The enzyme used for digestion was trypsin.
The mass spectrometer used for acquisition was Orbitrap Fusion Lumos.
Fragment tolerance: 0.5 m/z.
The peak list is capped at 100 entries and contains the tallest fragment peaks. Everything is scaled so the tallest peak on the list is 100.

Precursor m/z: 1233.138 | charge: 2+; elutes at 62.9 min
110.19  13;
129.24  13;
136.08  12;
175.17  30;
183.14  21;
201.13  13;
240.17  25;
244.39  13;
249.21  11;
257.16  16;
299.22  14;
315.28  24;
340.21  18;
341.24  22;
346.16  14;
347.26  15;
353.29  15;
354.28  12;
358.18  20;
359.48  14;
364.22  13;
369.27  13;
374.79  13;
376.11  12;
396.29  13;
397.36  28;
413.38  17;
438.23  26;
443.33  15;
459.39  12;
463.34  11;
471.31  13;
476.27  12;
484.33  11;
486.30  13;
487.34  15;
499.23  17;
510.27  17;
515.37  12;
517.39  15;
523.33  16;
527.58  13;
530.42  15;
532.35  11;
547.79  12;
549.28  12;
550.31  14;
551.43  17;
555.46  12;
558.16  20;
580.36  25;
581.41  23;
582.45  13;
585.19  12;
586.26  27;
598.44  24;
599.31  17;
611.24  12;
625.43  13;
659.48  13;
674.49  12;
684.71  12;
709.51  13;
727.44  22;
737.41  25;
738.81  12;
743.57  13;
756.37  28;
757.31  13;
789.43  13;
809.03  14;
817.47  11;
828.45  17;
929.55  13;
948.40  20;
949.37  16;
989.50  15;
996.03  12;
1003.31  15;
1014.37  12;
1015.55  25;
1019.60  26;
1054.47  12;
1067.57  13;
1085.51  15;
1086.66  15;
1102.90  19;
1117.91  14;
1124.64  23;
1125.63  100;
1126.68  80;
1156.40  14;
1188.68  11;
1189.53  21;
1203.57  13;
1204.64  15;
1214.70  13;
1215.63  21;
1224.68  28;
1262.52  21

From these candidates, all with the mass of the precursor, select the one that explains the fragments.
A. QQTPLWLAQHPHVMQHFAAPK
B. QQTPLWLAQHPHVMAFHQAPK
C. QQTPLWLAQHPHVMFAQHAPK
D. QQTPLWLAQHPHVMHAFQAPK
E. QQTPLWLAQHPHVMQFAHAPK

Candidate B. The number of matched b and y ions is 9 for A, 12 for B, 10 for C, 10 for D and 10 for E.

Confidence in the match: 0.98
What each peak is: imm H at 110.19 | b2-NH3 at 240.17 | y2 at 244.39 | b2 at 257.16 | y3 at 315.28 | b3-H2O at 340.21 | b3-NH3 at 341.24 | b3 at 358.18 | b4-NH3 at 438.23 | y4 at 443.33 | b5-H2O at 550.31 | b5-NH3 at 551.43 | y5 at 580.36 | y6-H2O at 709.51 | y6 at 727.44 | b6-NH3 at 737.41 | y8 at 929.55 | b10 at 1203.57 | y11 at 1262.52